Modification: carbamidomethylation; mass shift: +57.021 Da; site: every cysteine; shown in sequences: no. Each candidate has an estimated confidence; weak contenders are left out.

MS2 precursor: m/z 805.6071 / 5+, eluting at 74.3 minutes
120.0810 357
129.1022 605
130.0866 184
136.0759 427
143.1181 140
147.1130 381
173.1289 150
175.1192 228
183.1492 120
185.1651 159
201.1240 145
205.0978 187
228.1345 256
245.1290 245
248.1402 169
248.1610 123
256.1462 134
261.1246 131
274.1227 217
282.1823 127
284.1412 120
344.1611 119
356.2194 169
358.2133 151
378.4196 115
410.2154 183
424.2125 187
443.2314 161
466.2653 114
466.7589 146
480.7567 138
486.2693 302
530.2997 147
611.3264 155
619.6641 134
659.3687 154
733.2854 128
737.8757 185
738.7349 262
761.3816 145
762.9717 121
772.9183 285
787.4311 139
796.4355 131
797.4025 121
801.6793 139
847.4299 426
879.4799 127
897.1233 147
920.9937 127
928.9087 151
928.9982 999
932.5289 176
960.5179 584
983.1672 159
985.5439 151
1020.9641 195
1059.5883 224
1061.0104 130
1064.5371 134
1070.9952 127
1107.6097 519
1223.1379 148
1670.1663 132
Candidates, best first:
1. IKANCPYIVQFGSTDDPFLPWKEQQEVADRLETK isolated at M+1 90%
Modifications: only the fixed ones | Chemical formula: C181H276N46O56S | Calculated monoisotopic mass: 4021.9884 Da | Species: Homo sapiens | Neutral mass: 4022.999 Da (M+1 peak)
What each peak is: 147.11 [y(1)] | 248.16 [y(2)] | 466.27 [y(8)++] | 787.43 [y(13)++] | 929.00 [y(15)++] | 619.66 [y(15)+++] | 985.54 [y(16)++] | 1107.61 [y(18)++] | 738.73 [y(18)+++] | 897.12 [y(23)+++] | 847.43 [b(7)] | 424.21 [b(7)++] | 960.52 [b(8)] | 480.76 [b(8)++] | 1059.59 [b(9)] | 530.30 [b(9)++] | 1064.54 [b(27)+++] | 129.10 [y(1)-H2O] | 130.09 [y(1)-NH3] | 797.40 [int PWKEQQ] | 120.08 [imm. F] | 136.08 [imm. Y]

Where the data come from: Sample: Homo sapiens. Conditions of this sample: clinical group: histologically normal; time: fetal; material: gut; extract: basic reversed-phase peptide fractionation; method: basic reversed-phase fractionation, LTQ Orbitrap Elite; fraction: 13. enzyme=trypsin. The fragments were produced by HCD.